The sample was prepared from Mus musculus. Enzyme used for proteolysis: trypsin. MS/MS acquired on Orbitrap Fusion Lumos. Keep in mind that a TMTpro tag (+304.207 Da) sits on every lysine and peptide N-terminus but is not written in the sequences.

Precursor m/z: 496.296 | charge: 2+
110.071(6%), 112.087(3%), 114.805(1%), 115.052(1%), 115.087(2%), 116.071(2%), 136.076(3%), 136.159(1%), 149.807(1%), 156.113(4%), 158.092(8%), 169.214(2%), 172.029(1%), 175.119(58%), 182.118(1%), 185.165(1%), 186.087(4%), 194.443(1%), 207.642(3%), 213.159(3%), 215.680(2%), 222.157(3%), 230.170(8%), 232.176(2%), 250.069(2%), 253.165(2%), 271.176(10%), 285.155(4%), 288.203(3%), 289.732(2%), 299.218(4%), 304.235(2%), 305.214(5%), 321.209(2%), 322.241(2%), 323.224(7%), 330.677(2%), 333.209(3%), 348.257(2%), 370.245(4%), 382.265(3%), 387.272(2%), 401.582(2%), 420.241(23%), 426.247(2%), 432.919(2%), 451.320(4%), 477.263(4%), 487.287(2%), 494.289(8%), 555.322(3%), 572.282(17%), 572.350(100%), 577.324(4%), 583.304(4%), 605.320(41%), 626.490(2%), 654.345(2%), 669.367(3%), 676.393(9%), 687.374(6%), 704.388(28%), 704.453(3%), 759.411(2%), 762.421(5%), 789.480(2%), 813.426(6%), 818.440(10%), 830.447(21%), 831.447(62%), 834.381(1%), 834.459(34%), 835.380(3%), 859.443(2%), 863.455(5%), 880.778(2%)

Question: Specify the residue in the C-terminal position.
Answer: Arginine [R].

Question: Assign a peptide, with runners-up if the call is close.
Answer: DGAGVLR
Certainty: 0.85

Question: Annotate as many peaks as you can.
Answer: 572.350: y6 | 175.119: y1 | 605.320: b4 | 704.388: b5 | 420.241: b1 | 271.176: y2-17 | 676.393: a5 | 158.092: y1-17 | 305.214: whole tag | 370.245: y3-17 | 577.324: a4 | 285.155: internal GAGV | 186.087: internal GAG | 477.263: b2 | 288.203: y2 | 112.087: immonium R-17 | 213.159: internal VL | 555.322: y6-17 | 387.272: y3 | 487.287: prec-18(2+) | 185.165: internal VL-28

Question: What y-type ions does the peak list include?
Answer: y1, y2, y3 and y6.

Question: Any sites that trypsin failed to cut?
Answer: No missed cleavages.

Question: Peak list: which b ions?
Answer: b1, b2, b4 and b5.